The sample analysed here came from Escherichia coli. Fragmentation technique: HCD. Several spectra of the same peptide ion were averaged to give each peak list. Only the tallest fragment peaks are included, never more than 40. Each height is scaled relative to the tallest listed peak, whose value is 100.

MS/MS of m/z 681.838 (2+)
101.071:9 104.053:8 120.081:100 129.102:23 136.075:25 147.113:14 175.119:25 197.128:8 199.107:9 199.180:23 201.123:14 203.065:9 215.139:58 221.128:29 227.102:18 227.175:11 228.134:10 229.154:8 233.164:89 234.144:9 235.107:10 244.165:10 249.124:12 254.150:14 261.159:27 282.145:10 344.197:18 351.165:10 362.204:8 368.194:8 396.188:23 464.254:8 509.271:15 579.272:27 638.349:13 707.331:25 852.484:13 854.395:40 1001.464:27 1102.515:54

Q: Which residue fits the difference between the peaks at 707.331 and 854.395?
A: It works out to 147.064, which fits phenylalanine (F) (residue mass 147.068).

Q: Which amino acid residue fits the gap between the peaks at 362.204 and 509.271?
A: The gap amounts to 147.067; the matching residue is phenylalanine (F) at residue mass 147.068.

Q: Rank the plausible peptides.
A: FITFFQGCLMR 99%

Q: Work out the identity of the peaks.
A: 101.071 (Imm-Q), 104.053 (Imm-M), 120.081 (Imm-F), 175.119 (y1), 197.128 (internal-IT-H2O), 215.139 (internal-IT), 221.128 (internal-TF-CO), 233.164 (a2), 249.124 (internal-TF), 261.159 (b2), 344.197 (b3-H2O), 362.204 (b3), 396.188 (internal-TFF), 509.271 (b4), 579.272 (y5), 707.331 (y6), 854.395 (y7), 1001.464 (y8), 1102.515 (y9)

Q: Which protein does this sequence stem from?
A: Pyruvate formate-lyase 1-activating enzyme (pflA, P0A9N4), residues 23 to 33.

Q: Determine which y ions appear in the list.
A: y1, y5, y6, y7, y8 and y9.

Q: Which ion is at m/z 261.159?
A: The peak at m/z 261.159 belongs to b2, i.e. the first 2 residues (FI), charge 1+.

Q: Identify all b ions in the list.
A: b2, b3 and b4.